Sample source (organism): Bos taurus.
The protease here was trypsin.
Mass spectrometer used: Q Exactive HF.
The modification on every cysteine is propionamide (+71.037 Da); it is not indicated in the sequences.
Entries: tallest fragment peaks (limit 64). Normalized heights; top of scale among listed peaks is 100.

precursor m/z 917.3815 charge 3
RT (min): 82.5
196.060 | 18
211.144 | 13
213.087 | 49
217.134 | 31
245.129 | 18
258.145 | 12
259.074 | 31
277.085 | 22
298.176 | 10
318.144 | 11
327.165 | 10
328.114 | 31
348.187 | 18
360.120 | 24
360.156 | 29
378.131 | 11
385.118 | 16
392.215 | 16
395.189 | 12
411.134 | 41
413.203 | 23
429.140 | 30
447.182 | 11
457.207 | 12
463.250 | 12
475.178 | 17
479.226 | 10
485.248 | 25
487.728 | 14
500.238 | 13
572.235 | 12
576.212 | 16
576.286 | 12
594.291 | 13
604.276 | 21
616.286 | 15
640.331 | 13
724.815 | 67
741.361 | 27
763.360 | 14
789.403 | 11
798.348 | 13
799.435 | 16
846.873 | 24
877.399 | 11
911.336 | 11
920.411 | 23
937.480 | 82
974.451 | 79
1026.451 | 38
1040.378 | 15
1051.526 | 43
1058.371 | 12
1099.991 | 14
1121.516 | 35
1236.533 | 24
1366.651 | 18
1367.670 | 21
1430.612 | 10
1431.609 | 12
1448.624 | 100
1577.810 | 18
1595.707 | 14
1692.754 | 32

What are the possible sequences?
* EM(+15.99)TCFPDFPFPDDFPNFMHNSK, very high, 99%

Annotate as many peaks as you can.
213.087 [b2-CH4SO]; 217.134 [FP-CO internal]; 245.129 [FP internal]; 259.074 [b2-H2O]; 277.085 [b2]; 328.114 [PDD internal]; 348.187 [y3]; 360.120 [b3-H2O]; 360.156 [FPD internal]; 378.131 [b3]; 457.207 [PDFP internal]; 475.178 [FPDD internal]; 485.248 [y4]; 487.728 [y8++]; 572.235 [PFPDD internal]; 604.276 [PDFPF internal]; 616.286 [y5]; 724.815 [y12++]; 763.360 [y6]; 798.348 [y13++]; 846.873 [y14++]; 877.399 [y7]; 911.336 [b7]; 920.411 [y15++]; 974.451 [y8]; 1026.451 [y17++]; 1040.378 [b8-H2O]; 1099.991 [y18++]; 1121.516 [y9]; 1236.533 [y10]; 1430.612 [y12-H2O]; 1431.609 [y12-NH3]; 1448.624 [y12]; 1595.707 [y13]; 1692.754 [y14]

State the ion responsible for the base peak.
What appears at m/z 1448.624 is y12, namely the last 12 residues (PDDFPNFMHNSK), charge 1+.

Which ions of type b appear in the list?
b2, b3 and b7.

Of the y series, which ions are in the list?
y3, y4, y5, y6, y7, y8, y9, y10, y12, y13, y14, y15, y17 and y18.